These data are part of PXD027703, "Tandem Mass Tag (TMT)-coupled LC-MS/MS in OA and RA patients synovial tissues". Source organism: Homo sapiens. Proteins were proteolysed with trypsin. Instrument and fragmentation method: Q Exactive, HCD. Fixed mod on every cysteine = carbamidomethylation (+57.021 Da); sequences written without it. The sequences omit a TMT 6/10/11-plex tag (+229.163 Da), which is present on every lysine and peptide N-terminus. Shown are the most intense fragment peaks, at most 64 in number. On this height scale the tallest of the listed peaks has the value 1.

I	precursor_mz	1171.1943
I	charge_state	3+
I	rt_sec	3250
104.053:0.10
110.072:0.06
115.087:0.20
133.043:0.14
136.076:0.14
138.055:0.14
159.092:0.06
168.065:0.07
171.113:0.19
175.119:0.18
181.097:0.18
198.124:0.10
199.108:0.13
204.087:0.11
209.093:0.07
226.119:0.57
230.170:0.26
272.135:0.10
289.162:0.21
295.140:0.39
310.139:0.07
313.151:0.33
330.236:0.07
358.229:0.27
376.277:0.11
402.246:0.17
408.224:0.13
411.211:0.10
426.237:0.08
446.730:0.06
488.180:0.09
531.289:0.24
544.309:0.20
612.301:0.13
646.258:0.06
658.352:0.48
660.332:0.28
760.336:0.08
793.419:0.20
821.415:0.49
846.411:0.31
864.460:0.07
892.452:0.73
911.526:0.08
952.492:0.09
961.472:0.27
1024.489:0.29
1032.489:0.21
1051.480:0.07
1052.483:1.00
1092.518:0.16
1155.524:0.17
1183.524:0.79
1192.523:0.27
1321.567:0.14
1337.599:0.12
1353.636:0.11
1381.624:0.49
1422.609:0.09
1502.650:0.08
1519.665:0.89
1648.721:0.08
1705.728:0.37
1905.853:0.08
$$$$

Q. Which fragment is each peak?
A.
- 175.119: y1
- 289.162: y2
- 402.246: y3
- 531.289: y4
- 660.332: y5
- 846.411: y6
- 1032.489: y7
- 1192.523: y8
- 1321.567: y9
- 1422.609: y10
- 1519.665: y11
- 760.336: y11^2
- 1648.721: y12
- 1705.728: y13
- 1905.853: y15
- 358.229: b1
- 544.309: b2
- 658.352: b3
- 821.415: b4
- 892.452: b5
- 1052.483: b6
- 1183.524: b7
- 1381.624: b9
- 272.135: y2-NH3
- 1502.650: y11-NH3
- 330.236: a1
- 793.419: a4
- 864.460: a5
- 1024.489: a6
- 1155.524: a7
- 1353.636: a9
- 171.113: int(LG)
- 181.097: int(PT-H2O)
- 198.124: int(PQ-CO)
- 199.108: int(PT)
- 226.119: int(PQ)
- 295.140: int(PQS-H2O)
- 313.151: int(PQS)
- 426.237: int(PQSL)
- 488.180: int(PTEC)
- 612.301: int(PQSLGE)
- 104.053: M immonium
- 133.043: C(cam) immonium
- 136.076: Y immonium
- 159.092: W immonium
- 230.170: whole tag

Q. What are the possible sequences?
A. QWNYACMPTPQSLGEPTECWWEEINR (confidence 99%)

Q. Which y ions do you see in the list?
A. y1, y2, y3, y4, y5, y6, y7, y8, y9, y10, y11, y12, y13 and y15.